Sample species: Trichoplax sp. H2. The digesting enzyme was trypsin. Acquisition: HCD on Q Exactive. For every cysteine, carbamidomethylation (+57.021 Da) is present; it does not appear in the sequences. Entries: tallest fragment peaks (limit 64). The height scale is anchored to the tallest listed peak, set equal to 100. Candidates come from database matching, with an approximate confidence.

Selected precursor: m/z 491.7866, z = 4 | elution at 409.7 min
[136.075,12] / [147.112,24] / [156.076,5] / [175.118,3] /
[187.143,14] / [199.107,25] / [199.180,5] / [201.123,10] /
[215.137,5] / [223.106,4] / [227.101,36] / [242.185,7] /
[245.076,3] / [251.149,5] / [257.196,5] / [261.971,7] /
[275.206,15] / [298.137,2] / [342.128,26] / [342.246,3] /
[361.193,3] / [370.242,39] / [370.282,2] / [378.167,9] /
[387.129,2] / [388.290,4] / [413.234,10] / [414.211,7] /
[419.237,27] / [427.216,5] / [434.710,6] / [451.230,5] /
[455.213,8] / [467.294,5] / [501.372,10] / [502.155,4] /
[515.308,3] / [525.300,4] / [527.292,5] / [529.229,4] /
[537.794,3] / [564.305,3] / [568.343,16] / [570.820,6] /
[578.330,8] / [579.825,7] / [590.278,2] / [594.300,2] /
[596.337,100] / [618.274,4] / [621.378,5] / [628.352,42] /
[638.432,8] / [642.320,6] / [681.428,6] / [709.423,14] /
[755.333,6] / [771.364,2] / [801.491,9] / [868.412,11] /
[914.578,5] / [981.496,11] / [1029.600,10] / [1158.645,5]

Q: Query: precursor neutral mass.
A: Using (m/z − 1.00728) × 4, the mass is 1963.117 Da.

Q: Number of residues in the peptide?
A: The peptide is 17 residues long.

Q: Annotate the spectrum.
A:
y1 +K 147.112
y2 +K 275.206
y3 +I 388.290
y4 +L 501.372
y5 +H 638.432
y6 +Y 801.491
y7 +L 914.578
y8 +D 1029.600
y8++ 515.308
y9 +E 1158.645
y9++ 579.825
y10++ +P 628.352
y10+++ 419.237
b4 370.242
b5 +P 467.294
b6 +E 596.337
b7 +I 709.423
y2-H2O 257.196
y3-H2O 370.282
y9-H2O++ 570.820
b6-H2O 578.330
a4 342.246
a6 568.343
a7 681.428
int(PE-CO) 199.107
int(PE) 227.101
int(IK) 242.185
int(ED) 245.076
int(HL) 251.149
int(APE) 298.137
int(PED) 342.128
int(LYH) 414.211
int(IPED) 455.213
int(LYHL) 527.292
int(PEDLY) 618.274
int(PEDLYH) 755.333
immonium Y 136.075

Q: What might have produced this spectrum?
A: KGLAPEIPEDLYHLIKK
Match probability: 0.99

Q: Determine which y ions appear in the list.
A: y1, y2, y3, y4, y5, y6, y7, y8, y9 and y10.

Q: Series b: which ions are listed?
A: b4, b5, b6 and b7.